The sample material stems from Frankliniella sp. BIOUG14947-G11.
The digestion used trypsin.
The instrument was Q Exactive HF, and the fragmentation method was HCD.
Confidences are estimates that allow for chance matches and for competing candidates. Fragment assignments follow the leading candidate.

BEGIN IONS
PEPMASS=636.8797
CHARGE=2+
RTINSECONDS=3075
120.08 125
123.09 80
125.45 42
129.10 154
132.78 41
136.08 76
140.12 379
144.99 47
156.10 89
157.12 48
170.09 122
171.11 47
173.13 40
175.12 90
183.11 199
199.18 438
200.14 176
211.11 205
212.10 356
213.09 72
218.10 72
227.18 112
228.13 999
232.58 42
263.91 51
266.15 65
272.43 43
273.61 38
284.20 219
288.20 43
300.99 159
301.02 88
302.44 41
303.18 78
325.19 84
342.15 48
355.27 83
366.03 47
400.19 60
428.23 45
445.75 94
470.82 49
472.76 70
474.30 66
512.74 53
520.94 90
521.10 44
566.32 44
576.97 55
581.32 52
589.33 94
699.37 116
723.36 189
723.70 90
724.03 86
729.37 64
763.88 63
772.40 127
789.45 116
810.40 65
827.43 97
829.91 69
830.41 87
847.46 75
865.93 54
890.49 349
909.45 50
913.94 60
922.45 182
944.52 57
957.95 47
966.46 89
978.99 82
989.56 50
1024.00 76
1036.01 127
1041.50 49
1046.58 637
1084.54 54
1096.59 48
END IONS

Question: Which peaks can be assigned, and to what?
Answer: 175.12 y1, 199.18 a2, 227.18 b2, 284.20 b3, 288.20 y2, 445.75 y7^2, 474.30 y4, 589.33 y5, 789.45 y6, 890.49 y7, 989.56 y8, 1046.58 y9

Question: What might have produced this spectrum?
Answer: LLGVTK(lac)DSVLR - 0.90